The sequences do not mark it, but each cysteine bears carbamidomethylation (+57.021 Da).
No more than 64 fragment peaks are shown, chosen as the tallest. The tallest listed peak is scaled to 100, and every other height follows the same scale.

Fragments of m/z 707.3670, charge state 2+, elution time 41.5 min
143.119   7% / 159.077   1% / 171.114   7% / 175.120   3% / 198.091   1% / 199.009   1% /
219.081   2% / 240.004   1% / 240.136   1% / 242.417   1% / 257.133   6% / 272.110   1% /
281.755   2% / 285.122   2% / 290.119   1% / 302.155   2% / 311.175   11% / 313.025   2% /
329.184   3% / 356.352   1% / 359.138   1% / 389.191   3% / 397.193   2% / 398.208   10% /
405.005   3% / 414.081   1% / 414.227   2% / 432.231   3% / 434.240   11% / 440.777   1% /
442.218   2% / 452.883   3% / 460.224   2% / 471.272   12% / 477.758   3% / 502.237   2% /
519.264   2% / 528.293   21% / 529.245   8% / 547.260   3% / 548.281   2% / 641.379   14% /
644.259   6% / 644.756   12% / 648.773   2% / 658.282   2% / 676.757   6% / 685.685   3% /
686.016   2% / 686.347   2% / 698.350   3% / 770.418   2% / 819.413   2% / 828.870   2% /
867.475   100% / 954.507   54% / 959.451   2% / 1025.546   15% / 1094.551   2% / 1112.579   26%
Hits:
1. GLMSASPELGPAQR | near certain, 99%
Modified residues: none | Calculated mass: 1412.7082 Da | Intensity explained: 75% | Backbone bonds with an ion: 10 of 13 | Precursor neutral mass: 1412.719 Da | Order not shown by the fragments: G1-L2, P11-Q13
Fragment matches: 143.119 = a2, 159.077 = internal SA, 171.114 = b2, 175.120 = y1, 219.081 = internal MS, 272.110 = internal MSA-H2O, 290.119 = internal MSA, 302.155 = b3, 389.191 = b4, 432.231 = a5, 434.240 = y8²⁺, 442.218 = b5-H2O, 460.224 = b5, 471.272 = y4, 477.758 = y9²⁺, 519.264 = a6, 528.293 = y5, 529.245 = b6-H2O, 547.260 = b6, 548.281 = y11-NH3²⁺, 641.379 = y6, 770.418 = y7, 867.475 = y8, 954.507 = y9, 1025.546 = y10, 1112.579 = y11

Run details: Taxonomy: Homo sapiens. Fragmentation used: HCD.